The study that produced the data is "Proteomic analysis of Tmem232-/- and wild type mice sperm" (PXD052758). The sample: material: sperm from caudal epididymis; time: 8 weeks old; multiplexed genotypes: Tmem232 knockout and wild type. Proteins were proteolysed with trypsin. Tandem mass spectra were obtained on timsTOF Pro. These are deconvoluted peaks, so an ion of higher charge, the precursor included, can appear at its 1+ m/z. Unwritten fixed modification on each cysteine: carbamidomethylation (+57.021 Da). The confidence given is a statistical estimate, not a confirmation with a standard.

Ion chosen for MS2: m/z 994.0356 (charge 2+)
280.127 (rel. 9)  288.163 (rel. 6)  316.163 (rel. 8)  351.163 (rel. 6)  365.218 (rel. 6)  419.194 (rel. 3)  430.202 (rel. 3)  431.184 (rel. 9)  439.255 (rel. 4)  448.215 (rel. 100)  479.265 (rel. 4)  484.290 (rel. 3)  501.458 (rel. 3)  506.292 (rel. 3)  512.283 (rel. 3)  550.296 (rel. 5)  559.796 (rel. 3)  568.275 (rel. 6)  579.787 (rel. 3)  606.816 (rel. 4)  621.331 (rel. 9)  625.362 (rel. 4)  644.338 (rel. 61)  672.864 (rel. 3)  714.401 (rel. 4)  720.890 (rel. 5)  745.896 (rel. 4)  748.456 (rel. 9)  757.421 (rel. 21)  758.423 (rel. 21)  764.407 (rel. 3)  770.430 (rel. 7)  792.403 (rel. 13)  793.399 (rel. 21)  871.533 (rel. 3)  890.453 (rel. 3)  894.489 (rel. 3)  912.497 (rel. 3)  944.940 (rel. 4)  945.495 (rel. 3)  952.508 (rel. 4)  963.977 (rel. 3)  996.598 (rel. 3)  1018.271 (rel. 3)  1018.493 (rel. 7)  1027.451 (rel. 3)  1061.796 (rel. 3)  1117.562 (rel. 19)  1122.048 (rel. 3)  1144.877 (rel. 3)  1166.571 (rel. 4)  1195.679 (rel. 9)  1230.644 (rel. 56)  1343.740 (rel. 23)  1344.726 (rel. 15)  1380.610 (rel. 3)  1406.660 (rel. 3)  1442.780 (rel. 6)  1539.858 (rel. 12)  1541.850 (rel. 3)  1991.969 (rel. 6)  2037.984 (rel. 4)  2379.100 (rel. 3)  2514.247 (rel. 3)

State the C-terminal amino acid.
Residue: asparagine (N).

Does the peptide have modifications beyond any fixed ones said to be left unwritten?
No.

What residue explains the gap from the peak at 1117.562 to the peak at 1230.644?
The residue matching the gap of 113.082 is leucine or isoleucine (L/I), residue mass 113.084.

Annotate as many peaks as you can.
ion	m/z
y2 +FN	280.127
y3 +A	351.163
y4 +P	448.215
y6 +PV	644.338
y7 +L	757.421
y11	1195.679
b5	550.296
b6 +A	621.331
b8 +GN	792.403
b10 +PE	1018.493
b11 +V	1117.562
b12 +I	1230.644
b13 +L	1343.740
b14 2+ +P	720.890
b15 +V	1539.858
b15 2+	770.430
y4-NH3	431.184
b12-H2O 2+	606.816
a8	764.407
int. PAF	316.163
int. PVPA	365.218
int. PEVI	439.255
int. PVPAF	512.283

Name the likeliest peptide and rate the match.
HIADLAGNPEVILPVPAFN
Confidence: confident

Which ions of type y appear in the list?
y2, y3, y4, y6, y7 and y11.

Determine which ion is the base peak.
m/z 448.215 = y4; the last 4 residues (PAFN), charge 1+.

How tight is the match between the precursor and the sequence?
m/z calculated: 994.0360. Resulting error: -0.4 ppm.

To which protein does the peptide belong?
Alpha-enolase (Eno1, P17182), residues 133 to 151; it is shared, with other genes numbering 1.